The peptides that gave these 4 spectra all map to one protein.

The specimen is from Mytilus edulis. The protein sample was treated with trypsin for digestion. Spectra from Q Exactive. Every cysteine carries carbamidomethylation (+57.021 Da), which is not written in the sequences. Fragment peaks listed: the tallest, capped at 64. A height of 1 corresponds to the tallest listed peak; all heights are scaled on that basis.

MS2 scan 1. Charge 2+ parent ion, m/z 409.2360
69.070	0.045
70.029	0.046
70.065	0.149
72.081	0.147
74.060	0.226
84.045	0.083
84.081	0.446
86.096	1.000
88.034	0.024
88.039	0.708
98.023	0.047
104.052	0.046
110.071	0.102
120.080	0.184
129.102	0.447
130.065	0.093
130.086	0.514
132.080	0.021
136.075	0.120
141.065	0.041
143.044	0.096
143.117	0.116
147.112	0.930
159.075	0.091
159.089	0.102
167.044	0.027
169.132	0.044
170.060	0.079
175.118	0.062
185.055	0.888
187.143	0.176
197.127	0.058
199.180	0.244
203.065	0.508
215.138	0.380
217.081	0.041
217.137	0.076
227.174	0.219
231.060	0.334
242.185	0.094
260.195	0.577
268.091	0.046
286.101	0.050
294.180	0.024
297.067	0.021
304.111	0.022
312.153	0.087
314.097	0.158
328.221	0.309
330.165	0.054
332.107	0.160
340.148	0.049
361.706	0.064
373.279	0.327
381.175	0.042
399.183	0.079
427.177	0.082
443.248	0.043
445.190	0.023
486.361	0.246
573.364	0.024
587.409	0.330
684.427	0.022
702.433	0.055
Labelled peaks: 74.060 [imm. T]; 84.081 [imm. K-NH3]; 86.096 [imm. L/I]; 88.039 [a1]; 129.102 [y1-H2O]; 130.086 [y1-NH3]; 147.112 [y1]; 187.143 [int. TL-CO]; 197.127 [int. TL-H2O]; 199.180 [int. LL-CO]; 203.065 [a2]; 215.138 [int. TL]; 217.081 [int. DT]; 227.174 [int. LL]; 231.060 [b2]; 242.185 [y2-H2O]; 260.195 [y2]; 304.111 [a3]; 312.153 [int. DTL-H2O]; 314.097 [b3-H2O]; 328.221 [int. TLL]; 330.165 [int. DTL]; 332.107 [b3]; 373.279 [y3]; 427.177 [b4-H2O]; 443.248 [int. DTLL]; 445.190 [b4]; 486.361 [y4]; 587.409 [y5]; 684.427 [y6-H2O]; 702.433 [y6]
Match: DDTLLIK [secure]

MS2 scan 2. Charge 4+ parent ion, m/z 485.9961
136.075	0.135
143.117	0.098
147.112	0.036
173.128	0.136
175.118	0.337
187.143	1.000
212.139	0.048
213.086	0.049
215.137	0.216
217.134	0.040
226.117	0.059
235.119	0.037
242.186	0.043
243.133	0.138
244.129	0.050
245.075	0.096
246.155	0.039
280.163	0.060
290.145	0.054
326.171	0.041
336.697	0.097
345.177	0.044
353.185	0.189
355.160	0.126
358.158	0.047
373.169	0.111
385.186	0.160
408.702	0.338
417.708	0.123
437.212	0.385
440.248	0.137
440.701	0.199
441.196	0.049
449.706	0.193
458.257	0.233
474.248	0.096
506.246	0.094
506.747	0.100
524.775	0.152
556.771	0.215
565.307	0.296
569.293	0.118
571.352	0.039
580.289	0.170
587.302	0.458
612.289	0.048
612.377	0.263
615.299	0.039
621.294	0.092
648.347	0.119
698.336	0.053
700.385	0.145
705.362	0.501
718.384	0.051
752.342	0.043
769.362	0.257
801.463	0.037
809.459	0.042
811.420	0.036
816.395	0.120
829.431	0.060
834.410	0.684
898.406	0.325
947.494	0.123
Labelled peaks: 175.118 [y1]; 187.143 [a2]; 215.137 [b2]; 242.186 [int. LK]; 243.133 [int. EL]; 244.129 [int. KD]; 245.075 [int. DE]; 290.145 [y2]; 353.185 [y6-CH4SO²⁺]; 355.160 [int. KDE-H2O]; 358.158 [int. DEL]; 373.169 [int. KDE]; 385.186 [y6²⁺]; 417.708 [y7-CH4SO²⁺]; 437.212 [y3]; 440.248 [b4-H2O]; 440.701 [y7-H2O²⁺]; 441.196 [y7-NH3²⁺]; 449.706 [y7²⁺]; 458.257 [b4]; 474.248 [y8-CH4SO²⁺]; 506.246 [y8²⁺]; 506.747 [y8²⁺+i]; 524.775 [y9-CH4SO²⁺]; 556.771 [y9²⁺]; 565.307 [y4]; 569.293 [b5-H2O]; 587.302 [b5]; 612.289 [y10-H2O²⁺]; 621.294 [y10²⁺]; 648.347 [y5-CH4SO]; 700.385 [b6]; 705.362 [y6-CH4SO]; 752.342 [y6-NH3]; 769.362 [y6]; 811.420 [b7-H2O]; 829.431 [b7]; 834.410 [y7-CH4SO]; 898.406 [y7]; 947.494 [y8-CH4SO]
Match: TLKDELETIEGM[Oxidation]KFDR [secure]

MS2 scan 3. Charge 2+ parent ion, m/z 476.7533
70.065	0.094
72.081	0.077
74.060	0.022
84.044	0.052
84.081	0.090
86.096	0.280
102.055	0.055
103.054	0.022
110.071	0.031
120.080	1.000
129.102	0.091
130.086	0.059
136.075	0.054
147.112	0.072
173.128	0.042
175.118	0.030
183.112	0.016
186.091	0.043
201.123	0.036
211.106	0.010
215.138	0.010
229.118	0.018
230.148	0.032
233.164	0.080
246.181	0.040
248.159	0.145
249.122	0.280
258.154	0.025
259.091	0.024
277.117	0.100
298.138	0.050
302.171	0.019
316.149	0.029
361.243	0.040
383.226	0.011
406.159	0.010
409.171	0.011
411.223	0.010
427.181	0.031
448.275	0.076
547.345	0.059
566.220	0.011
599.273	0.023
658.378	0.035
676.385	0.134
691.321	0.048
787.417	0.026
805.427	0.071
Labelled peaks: 72.081 [imm. V]; 74.060 [imm. T]; 84.044 [imm. E-H2O]; 84.081 [imm. K-NH3]; 86.096 [imm. L/I]; 102.055 [imm. E]; 120.080 [imm. F]; 129.102 [y1-H2O]; 130.086 [y1-NH3]; 147.112 [y1]; 173.128 [int. SI-CO]; 183.112 [int. SI-H2O]; 201.123 [int. SI]; 211.106 [int. EV-H2O]; 215.138 [int. IT]; 229.118 [int. EV]; 230.148 [y2-H2O]; 248.159 [y2]; 249.122 [a2]; 259.091 [int. EE]; 277.117 [b2]; 298.138 [int. EVS-H2O]; 302.171 [int. SIT]; 316.149 [int. EVS]; 361.243 [y3]; 406.159 [b3]; 448.275 [y4]; 547.345 [y5]; 658.378 [y6-H2O]; 676.385 [y6]; 787.417 [y7-H2O]; 805.427 [y7]
Match: FEEVSITK [secure]

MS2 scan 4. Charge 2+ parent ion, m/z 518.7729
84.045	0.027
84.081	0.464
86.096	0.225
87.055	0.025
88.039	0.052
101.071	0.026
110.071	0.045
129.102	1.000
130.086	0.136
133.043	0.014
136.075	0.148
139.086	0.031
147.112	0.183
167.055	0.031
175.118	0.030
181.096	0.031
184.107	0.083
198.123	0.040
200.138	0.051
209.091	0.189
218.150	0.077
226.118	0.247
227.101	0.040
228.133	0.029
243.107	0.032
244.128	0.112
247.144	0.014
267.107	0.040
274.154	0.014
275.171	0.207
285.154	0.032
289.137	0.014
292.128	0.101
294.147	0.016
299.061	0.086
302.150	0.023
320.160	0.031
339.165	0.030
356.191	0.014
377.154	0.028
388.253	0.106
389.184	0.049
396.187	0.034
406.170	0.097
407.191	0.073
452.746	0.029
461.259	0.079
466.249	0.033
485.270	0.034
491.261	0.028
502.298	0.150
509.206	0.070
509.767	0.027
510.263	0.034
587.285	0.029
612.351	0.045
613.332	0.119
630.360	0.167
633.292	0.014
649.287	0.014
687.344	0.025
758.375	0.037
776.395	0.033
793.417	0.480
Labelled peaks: 84.045 [imm. Q-NH3]; 84.081 [imm. K-NH3]; 86.096 [imm. L/I]; 87.055 [imm. N]; 88.039 [a1]; 101.071 [imm. Q]; 129.102 [y1-H2O]; 130.086 [y1-NH3]; 136.075 [imm. Y]; 147.112 [y1]; 200.138 [y2-H2O]; 218.150 [y2]; 226.118 [b2-H2O]; 227.101 [b2-NH3]; 228.133 [int. NI]; 243.107 [int. QN]; 244.128 [b2]; 275.171 [y3]; 285.154 [int. NIG]; 292.128 [int. YQ]; 356.191 [int. QNI]; 388.253 [y4]; 389.184 [b3-H2O]; 406.170 [int. YQN]; 407.191 [b3]; 452.746 [y8-NH3²⁺]; 461.259 [y8²⁺]; 485.270 [y5-NH3]; 502.298 [y5]; 509.767 [prec-H2O²⁺]; 510.263 [prec-NH3²⁺]; 613.332 [y6-NH3]; 630.360 [y6]; 649.287 [b5]; 776.395 [y7-NH3]; 793.417 [y7]
Match: DKYQNIGAK [secure]

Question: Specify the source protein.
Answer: Heat shock protein 60 (MEDL_10529, A0A8S3QF81).

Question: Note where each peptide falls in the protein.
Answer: DKYQNIGAK (111-119), TLKDELETIEGMKFDR (229-244), FEEVSITK (368-375), DDTLLIK (376-382).

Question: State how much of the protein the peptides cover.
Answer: Out of 602 residues, 40; that is 7%.